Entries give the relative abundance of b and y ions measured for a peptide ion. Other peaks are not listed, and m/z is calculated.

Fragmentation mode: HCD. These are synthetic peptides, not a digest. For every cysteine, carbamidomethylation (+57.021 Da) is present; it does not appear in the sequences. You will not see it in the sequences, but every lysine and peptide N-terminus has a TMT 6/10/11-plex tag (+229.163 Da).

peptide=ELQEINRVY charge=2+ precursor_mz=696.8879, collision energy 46
182.081 [10] (y1+)
359.213 [94] (b1+)
437.251 [5] (y3+)
472.297 [74] (b2+)
551.294 [7] (y4+)
600.355 [96] (b3+)
664.378 [14] (y5+)
729.398 [100] (b4+)
793.420 [8] (y6+)
842.482 [11] (b5+)
921.479 [4] (y7+)
956.525 [14] (b6+)
1034.563 [10] (y8+)

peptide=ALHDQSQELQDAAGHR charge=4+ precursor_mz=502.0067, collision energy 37
156.593 [3] (y2++)
175.119 [22] (y1+)
185.103 [4] (y3++)
220.622 [6] (y4++)
256.140 [4] (y5++)
276.179 [6] (b3++)
301.207 [5] (b1+)
312.178 [5] (y2+)
313.654 [2] (y6++)
333.692 [15] (b4++)
369.199 [28] (y3+)
397.722 [36] (b5++)
414.291 [13] (b2+)
440.236 [42] (y4+)
441.238 [41] (b6++)
505.267 [44] (b7++)
511.274 [35] (y5+)
551.350 [11] (b3+)
569.788 [100] (b8++)
626.300 [49] (y6+)
666.377 [17] (b4+)
690.359 [1] (b10++)
747.873 [4] (b11++)
754.359 [14] (y7+)
794.436 [8] (b5+)
867.443 [2] (y8+)
881.468 [5] (b6+)
1009.526 [2] (b7+)
1138.569 [1] (b8+)

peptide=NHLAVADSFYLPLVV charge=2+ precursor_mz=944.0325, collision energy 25
217.155 [8] (y2+)
427.292 [67] (y4+)
475.766 [3] (b7++)
519.282 [12] (b8++)
540.376 [7] (y5+)
592.817 [29] (b9++)
594.356 [2] (b3+)
674.348 [100] (b10++)
730.890 [83] (b11++)
764.462 [6] (b5+)
779.417 [23] (b12++)
835.499 [4] (b6+)
835.959 [32] (b13++)
885.493 [17] (b14++)
950.526 [6] (b7+)
1184.626 [7] (b9+)
1347.689 [16] (b10+)
1460.774 [57] (b11+)

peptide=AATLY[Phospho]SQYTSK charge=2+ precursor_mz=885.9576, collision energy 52
301.207 [100] (b1+)
372.244 [72] (b2+)
376.276 [13] (y1+)
463.308 [13] (y2+)
473.292 [53] (b3+)
564.355 [5] (y3+)
586.376 [16] (b4+)
829.406 [2] (b5+)

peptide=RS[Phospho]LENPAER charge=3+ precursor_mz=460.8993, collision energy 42
175.119 [96] (y1+)
193.639 [50] (b1++)
236.629 [29] (y4++)
277.138 [35] (b2++)
304.162 [14] (y2+)
358.172 [7] (y6++)
375.199 [34] (y3+)
386.271 [7] (b1+)
398.202 [11] (b4++)
455.223 [54] (b5++)
472.251 [100] (y4+)
503.750 [5] (b6++)
539.268 [2] (b7++)
586.294 [34] (y5+)
715.337 [9] (y6+)
828.421 [10] (y7+)